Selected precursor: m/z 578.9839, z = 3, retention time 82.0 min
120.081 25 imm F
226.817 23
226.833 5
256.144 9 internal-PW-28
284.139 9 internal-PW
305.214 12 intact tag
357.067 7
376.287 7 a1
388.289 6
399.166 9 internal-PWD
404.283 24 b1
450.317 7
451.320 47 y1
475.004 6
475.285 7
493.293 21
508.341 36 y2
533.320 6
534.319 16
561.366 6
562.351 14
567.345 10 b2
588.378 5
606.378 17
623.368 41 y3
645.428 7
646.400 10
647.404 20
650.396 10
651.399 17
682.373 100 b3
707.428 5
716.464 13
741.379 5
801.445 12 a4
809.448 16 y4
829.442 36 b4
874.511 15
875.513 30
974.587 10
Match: (tmtpro)-VYDFPWDGK(tmtpro), probability 99%
Modifications: a TMTpro tag on the N-terminus and a TMTpro tag on K9 | Theoretical neutral mass: 1733.9274 Da | Intensity explained: 57% | Backbone bonds with an ion: 8 of 8 | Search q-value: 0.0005 | Source protein: tRNA-specific adenosine deaminase (tadA, Q6MR63) | Residues: 233-241

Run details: Sample organism: Bdellovibrio bacteriovorus HD100. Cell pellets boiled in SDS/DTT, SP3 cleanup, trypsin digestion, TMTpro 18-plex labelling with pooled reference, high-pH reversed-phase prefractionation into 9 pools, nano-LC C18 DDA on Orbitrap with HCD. Sample details: strain: HD100 and K-12 MG1655; material: cell pellet; genotype: wild type; medium: Ca/HEPES buffer. Enzyme used for proteolysis: trypsin. The mass spectrometer used for acquisition was Orbitrap Fusion Lumos.